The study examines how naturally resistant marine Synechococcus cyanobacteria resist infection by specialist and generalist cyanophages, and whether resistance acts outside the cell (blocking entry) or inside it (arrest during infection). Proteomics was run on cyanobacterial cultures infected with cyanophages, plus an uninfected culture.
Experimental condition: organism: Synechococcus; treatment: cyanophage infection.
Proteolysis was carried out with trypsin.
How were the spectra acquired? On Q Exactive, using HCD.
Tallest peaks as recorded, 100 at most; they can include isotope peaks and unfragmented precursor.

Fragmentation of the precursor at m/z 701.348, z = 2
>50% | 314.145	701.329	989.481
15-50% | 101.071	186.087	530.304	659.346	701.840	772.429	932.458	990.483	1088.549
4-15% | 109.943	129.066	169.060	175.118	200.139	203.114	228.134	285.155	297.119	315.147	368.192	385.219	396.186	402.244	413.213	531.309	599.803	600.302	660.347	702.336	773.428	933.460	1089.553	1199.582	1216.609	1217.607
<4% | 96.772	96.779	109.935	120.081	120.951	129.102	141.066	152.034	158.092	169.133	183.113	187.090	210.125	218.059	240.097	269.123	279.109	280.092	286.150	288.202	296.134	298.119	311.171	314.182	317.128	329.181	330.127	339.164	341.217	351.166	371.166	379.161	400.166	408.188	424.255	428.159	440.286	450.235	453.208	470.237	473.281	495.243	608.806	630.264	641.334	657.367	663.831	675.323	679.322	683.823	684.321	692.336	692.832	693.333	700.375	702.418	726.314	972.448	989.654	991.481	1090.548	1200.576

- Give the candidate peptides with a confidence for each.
  GQQVGC[Carbamidomethyl]IEGANLR
Confidence in the match: very strong, 99%

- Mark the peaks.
  * 101.071 = Imm-Q
* 129.066 = internal GA
* 158.092 = a2
* 169.060 = b2-NH3
* 175.118 = y1
* 186.087 = b2
* 187.090 = b2 M+1
* 200.139 = internal QV-CO
* 218.059 = internal GC[Carbamidomethyl]
* 228.134 = internal QV
* 285.155 = internal QVG
* 286.150 = a3
* 288.202 = y2
* 296.134 = b3-H2O
* 297.119 = b3-NH3
* 298.119 = b3-NH3 M+1
* 314.145 = b3
* 315.147 = b3 M+1
* 317.128 = internal VGC[Carbamidomethyl]
* 385.219 = y3-NH3
* 396.186 = b4-NH3
* 402.244 = y3
* 413.213 = b4
* 453.208 = b5-NH3
* 470.237 = b5
* 473.281 = y4
* 495.243 = y9^2
* 530.304 = y5
* 531.309 = y5 M+1
* 599.803 = y11-H2O^2
* 600.302 = y11-H2O^2 M+1
* 608.806 = y11^2
* 630.264 = b6
* 641.334 = y6-H2O
* 659.346 = y6
* 660.347 = y6 M+1
* 663.831 = y12-H2O^2
* 692.336 = precursor-H2O^2
* 692.832 = precursor-H2O^2 M+1
* 693.333 = precursor-H2O^2 M+2
* 772.429 = y7
* 773.428 = y7 M+1
* 932.458 = y8
* 933.460 = y8 M+1
* 972.448 = y9-NH3
* 989.481 = y9
* 990.483 = y9 M+1
* 991.481 = y9 M+2
* 1088.549 = y10
* 1089.553 = y10 M+1
* 1090.548 = y10 M+2
* 1199.582 = y11-NH3
* 1200.576 = y11-NH3 M+1
* 1216.609 = y11
* 1217.607 = y11 M+1

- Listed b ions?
  b2, b3, b4, b5 and b6.

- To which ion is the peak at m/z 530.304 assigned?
  For m/z 530.304, the assignment is y5: the last 5 residues (GANLR), charge 1+.